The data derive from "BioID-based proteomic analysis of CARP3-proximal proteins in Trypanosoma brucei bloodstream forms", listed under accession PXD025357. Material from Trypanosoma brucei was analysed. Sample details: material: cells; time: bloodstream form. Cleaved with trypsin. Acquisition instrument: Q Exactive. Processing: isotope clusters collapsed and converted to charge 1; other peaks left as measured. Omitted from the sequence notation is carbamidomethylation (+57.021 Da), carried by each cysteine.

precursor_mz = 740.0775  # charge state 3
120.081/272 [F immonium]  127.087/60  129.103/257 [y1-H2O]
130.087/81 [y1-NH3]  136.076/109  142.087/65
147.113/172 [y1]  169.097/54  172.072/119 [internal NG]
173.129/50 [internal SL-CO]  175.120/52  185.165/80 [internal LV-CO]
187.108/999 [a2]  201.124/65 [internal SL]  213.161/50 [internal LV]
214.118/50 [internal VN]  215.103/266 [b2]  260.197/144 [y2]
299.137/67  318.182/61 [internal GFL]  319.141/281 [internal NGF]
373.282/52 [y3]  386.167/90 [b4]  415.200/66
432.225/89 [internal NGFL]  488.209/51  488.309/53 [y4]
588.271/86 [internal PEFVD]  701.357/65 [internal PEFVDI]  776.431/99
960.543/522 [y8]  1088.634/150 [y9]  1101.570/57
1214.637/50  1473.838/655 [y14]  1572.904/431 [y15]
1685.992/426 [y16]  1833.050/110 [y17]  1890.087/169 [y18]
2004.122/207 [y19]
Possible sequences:
#1 DVNGFLVGGASLKPEFVDIIK - very strong
Error: +2.8 ppm; Explained intensity: 89%; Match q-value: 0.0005; From protein: Triosephosphate isomerase, glycosomal (P04789); Protein positions: 227-247; Species: Trypanosoma brucei